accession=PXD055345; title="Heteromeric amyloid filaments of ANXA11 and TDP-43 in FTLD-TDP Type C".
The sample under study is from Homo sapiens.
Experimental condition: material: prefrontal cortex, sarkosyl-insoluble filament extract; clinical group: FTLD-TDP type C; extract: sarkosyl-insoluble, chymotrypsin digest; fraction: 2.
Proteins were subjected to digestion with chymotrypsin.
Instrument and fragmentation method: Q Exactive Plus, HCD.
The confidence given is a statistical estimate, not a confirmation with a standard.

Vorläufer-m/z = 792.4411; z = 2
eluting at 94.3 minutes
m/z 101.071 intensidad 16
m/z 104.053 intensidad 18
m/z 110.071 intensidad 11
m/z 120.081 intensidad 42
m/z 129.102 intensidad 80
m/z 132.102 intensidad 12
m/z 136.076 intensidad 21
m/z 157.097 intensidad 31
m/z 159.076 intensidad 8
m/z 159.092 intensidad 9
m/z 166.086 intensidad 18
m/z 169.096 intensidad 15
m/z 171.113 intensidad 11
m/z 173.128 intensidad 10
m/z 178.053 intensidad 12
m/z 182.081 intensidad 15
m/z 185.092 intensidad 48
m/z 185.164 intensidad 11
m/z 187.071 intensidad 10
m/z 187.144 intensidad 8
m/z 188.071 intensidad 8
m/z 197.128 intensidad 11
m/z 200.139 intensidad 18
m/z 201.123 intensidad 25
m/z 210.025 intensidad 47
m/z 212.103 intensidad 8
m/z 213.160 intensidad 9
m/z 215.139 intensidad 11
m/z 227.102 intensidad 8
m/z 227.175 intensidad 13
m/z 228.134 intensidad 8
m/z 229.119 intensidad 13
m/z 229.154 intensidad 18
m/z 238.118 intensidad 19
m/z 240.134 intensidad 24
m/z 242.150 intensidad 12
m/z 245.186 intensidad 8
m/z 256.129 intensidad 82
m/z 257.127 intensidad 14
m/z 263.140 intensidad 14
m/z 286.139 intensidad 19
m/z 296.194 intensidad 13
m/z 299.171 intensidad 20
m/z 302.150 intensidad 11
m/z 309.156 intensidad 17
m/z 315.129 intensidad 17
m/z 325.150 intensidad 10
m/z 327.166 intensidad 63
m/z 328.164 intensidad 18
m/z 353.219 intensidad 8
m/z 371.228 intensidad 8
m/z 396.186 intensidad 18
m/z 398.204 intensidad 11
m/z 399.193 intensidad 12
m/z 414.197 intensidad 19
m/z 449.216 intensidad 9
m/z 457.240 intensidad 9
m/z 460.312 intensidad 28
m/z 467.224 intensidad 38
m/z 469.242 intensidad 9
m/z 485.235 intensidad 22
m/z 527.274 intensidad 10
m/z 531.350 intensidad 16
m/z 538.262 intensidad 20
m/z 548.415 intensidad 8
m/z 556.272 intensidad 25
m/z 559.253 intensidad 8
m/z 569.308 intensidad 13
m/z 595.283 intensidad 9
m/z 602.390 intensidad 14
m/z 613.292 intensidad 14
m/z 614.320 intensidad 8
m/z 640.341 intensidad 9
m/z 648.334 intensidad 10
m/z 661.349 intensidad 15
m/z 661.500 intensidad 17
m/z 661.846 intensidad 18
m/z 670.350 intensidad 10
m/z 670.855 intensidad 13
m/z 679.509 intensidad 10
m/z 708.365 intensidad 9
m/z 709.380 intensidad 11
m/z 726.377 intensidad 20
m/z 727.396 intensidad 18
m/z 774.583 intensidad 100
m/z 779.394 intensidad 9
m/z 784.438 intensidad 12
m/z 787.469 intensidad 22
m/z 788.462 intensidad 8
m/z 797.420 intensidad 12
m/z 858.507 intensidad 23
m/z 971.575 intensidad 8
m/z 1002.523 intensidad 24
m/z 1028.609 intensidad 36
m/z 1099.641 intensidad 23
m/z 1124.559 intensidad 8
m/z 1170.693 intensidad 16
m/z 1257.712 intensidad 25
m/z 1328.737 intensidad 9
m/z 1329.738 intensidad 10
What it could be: {"SPAASAAGLAGQAAKSLL": "99%"}
Formula: C68H118N20O23; Monoisotopic mass: 1582.8679 Da; Precursor error: -0.1 ppm; Explained intensity: 56%; Cleavages seen: 14 of 17; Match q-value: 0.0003; Observed mass: 1582.868 Da; Specificity: one end was not made by the enzyme; Residues whose order the peaks leave open: S1-P2, G11-Q12, K15-S16
Fragment annotation: 132.102 (y1), 245.186 (y2), 460.312 (y4), 531.350 (y5), 602.390 (y6), 787.469 (y8), 858.507 (y9), 971.575 (y10), 1028.609 (y11), 1099.641 (y12), 1170.693 (y13), 1257.712 (y14), 1328.737 (y15), 185.092 (b2), 256.129 (b3), 327.166 (b4), 414.197 (b5), 485.235 (b6), 556.272 (b7), 613.292 (b8), 726.377 (b9), 797.420 (b10), 1124.559 (b14), 670.350 (b16²⁺), 227.175 (y2-H2O), 238.118 (b3-H2O), 309.156 (b4-H2O), 396.186 (b5-H2O), 467.224 (b6-H2O), 538.262 (b7-H2O), 595.283 (b8-H2O), 708.365 (b9-H2O), 779.394 (b10-H2O), 661.349 (b16-H2O²⁺), 661.846 (b16-NH3²⁺), 157.097 (a2), 228.134 (a3), 299.171 (a4), 457.240 (a6), 159.076 (int(AS)), 169.096 (int(PA)), 171.113 (int(GL)), 173.128 (int(SL-CO)), 200.139 (int(AK)), 201.123 (int(SL)), 240.134 (int(PAA)), 242.150 (int(AGL)), 328.164 (int(AGQA)), 398.204 (int(PAASA)), 469.242 (int(PAASAA)), 101.071 (imm(Q)), 670.855 (b16²⁺ iso1), 1329.738 (y15 iso1)